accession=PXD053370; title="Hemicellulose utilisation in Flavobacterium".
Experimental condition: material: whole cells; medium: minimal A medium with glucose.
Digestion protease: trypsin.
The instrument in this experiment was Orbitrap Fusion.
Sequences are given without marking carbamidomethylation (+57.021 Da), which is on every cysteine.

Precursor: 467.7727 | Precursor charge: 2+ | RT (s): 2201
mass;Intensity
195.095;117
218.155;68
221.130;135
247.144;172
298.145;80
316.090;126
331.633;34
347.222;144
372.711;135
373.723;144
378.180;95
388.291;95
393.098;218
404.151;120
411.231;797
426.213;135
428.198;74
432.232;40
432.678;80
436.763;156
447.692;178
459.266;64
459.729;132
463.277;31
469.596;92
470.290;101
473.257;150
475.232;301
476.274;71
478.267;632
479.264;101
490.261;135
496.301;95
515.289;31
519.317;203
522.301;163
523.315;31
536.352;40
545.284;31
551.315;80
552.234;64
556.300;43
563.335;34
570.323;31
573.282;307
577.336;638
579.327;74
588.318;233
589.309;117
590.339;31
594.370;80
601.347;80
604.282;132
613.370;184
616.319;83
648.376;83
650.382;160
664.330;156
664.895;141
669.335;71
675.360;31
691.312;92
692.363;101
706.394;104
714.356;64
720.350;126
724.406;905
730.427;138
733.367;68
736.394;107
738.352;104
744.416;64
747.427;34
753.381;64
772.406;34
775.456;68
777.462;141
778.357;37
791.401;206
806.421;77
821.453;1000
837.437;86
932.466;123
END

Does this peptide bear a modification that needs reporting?
None.

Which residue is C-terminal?
K, that is, lysine.

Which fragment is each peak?
378.180: int. FVM
411.231: y7^2
475.232: int. PFVM
478.267: y4
577.336: y5
588.318: b5
706.394: y6-18
724.406: y6
821.453: y7

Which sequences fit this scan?
LPFVMISK
Match confidence: high, 85%
Runners-up: IPFVMISK (very low, 15%)
Leucine and isoleucine cannot be told apart here.

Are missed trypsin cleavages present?
No missed cleavages.

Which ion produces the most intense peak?
m/z: 821.453 | Ion: y7 | Description: the last 7 residues (PFVMISK), charge 1+

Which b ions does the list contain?
b5.